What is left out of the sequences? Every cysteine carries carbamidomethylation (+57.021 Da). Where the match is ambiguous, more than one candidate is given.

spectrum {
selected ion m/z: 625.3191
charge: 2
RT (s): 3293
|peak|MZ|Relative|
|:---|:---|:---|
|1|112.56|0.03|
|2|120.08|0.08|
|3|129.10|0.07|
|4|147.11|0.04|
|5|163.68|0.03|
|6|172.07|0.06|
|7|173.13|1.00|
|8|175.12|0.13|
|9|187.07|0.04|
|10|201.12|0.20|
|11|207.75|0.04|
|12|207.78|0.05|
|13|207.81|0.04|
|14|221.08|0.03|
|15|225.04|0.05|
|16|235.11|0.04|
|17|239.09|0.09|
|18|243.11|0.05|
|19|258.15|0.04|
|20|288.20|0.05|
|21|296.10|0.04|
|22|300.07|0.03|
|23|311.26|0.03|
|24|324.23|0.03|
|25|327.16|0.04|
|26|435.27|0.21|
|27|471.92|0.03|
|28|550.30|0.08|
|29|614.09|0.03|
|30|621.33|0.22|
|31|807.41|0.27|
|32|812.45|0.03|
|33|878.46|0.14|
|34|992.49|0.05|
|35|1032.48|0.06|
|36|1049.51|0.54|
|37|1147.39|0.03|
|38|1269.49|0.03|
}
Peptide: TVGNAWADLFR
Confidence: near certain, 99%
Modified residues: none
Elemental formula: C57H84N16O16
Precursor mass error: -1.2 ppm
Intensity explained: 78%
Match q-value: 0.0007
Neutral mass: 1248.624 Da
Fragment ions: a2 = 173.13 | y9 = 1049.51 | y6 = 807.41 | y5 = 621.33 | y3 = 435.27 | b2 = 201.12 | y7 = 878.46 | y1 = 175.12 | imm F = 120.08 | y4 = 550.30 | int(GN) = 172.07 | y9-NH3 = 1032.48 | int(GNA) = 243.11 | y8 = 992.49 | int(AD) = 187.07 | b3 = 258.15

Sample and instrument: Proteins were subjected to digestion with trypsin. Spectra from Q Exactive, fragmentation method HCD.